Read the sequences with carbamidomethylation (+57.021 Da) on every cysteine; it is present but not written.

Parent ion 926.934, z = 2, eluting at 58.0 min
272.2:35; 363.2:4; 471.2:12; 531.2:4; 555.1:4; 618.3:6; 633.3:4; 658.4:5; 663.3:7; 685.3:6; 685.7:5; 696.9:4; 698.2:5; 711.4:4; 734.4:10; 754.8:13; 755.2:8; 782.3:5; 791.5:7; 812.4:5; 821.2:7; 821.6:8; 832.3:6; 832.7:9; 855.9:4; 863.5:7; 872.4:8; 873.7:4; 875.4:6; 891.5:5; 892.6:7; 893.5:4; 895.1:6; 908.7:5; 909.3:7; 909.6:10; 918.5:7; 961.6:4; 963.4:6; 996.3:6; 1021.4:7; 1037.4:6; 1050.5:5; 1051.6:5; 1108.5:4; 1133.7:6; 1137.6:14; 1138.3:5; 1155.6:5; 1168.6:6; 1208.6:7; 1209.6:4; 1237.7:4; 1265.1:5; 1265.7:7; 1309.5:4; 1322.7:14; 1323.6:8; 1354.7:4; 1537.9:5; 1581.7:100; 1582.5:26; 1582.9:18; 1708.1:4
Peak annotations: 363.2 = y_3; 663.3 = y_7; 734.4 = y_8; 821.6 = y_9; 892.6 = y_10; 1050.5 = y_12; 1137.6 = y_13; 1208.6 = y_14; 1265.7 = y_15; 633.3 = y_15++; 1322.7 = y_16; 531.2 = b_6; 961.6 = b_12; 875.4 = y_10-NH3; 272.2 = b_3-H2O; 872.4 = b_11-H2O; 893.5 = y_10 iso1; 1209.6 = y_14 iso1; 1323.6 = y_16 iso1
Proposed sequence: MSAAGLGGASSAASASAAATDK 99%
Modifications: none; Molecular formula: C73H125N23O31S; Monoisotopic mass: 1851.8633 Da; Cleavages seen: 10 of 21; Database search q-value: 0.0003; Measured neutral mass: 1851.853 Da; Residues whose order the peaks leave open: M1-L6, S11-A12, S16-A19, T20-K22

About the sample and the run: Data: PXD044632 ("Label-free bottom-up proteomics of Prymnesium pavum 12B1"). Organism(s): Prymnesium parvum. The sample: strain: 12B1; material: lyophilized cell pellet; extract: tryptic peptides (urea/SDS lysate). The peptides result from digestion with trypsin. Which instrument and fragmentation? Orbitrap Fusion and CID. Expect fragment mass errors of up to 0.5 m/z.